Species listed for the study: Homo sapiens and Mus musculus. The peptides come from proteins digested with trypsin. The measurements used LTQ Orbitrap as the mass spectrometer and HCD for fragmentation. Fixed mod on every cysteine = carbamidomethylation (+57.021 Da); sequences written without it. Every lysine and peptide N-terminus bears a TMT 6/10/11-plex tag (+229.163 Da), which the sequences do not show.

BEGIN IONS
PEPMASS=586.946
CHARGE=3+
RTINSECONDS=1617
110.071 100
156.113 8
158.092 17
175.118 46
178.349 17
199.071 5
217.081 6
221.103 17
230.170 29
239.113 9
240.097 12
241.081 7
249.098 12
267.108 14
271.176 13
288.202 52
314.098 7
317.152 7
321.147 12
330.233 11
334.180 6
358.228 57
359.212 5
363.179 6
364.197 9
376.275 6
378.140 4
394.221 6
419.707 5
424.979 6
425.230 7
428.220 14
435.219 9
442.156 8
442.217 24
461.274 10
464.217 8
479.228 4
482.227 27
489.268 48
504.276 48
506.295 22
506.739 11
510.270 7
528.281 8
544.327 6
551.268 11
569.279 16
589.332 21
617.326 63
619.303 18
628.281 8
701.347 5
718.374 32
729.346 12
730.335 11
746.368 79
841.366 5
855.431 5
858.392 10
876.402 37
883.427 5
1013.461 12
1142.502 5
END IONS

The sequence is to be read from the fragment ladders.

The precursor m/z of 586.946 at charge 3+ translates to a neutral mass of 1757.816 Da.

The y ladder begins at 19.018 (water plus a proton) and is read from the C-terminus:
y1 175.118: +156.100 = R
y2 288.202: +113.084 = L/I
y4 504.276: +216.074 = tentatively D + T, or E + S, order unknown
y5 619.303: +115.027 = D
y7 876.402: +257.099 = tentatively A + W, or C(+57.02) + P, or E + Q, order unknown
y8 1013.461: +137.059 = H
y9 1142.502: +129.041 = E
Last y ion to whole peptide (MH+): 616.32 = a gap (residues unknown)

From the N-terminus, the b series, with one proton (1.007) as its origin:
b1 358.228: +357.221 = Q with the terminal +229.16
b2 489.268: +131.040 = M
b3 617.326: +128.058 = Q
b4 746.368: +129.042 = E
b5 883.427: +137.059 = H

Result: QMQEH<257.099>D<216.074>LR, incomplete where a mass is shown. L stands for leucine or isoleucine, which have the same mass.

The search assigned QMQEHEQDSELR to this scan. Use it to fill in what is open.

257.099: EQ, 257.101 by calculation
216.074: SE, 216.075 by calculation
Calculated mass 1757.821 Da; observed 1757.816 Da.

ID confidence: confident
Annotated peaks: {"immonium H": 110.071, "y1-NH3": 158.092, "y1": 175.118, "int SE-H2O": 199.071, "int SE": 217.081, "intact tag": 230.170, "int EH-CO": 239.113, "int EH-H2O": 249.098, "int EH": 267.108, "y2-NH3": 271.176, "y2": 288.202, "a1": 330.233, "b1": 358.228, "b5++": 442.217, "a2": 461.274, "b2": 489.268, "y4": 504.276, "b6++": 506.739, "a3": 589.332, "b3": 617.326, "y5": 619.303, "b8++": 628.281, "a4": 718.374, "b4-NH3": 729.346, "y6-NH3": 730.335, "b4": 746.368, "a5": 855.431, "y7-H2O": 858.392, "y7": 876.402, "b5": 883.427, "y8": 1013.461, "y9": 1142.502}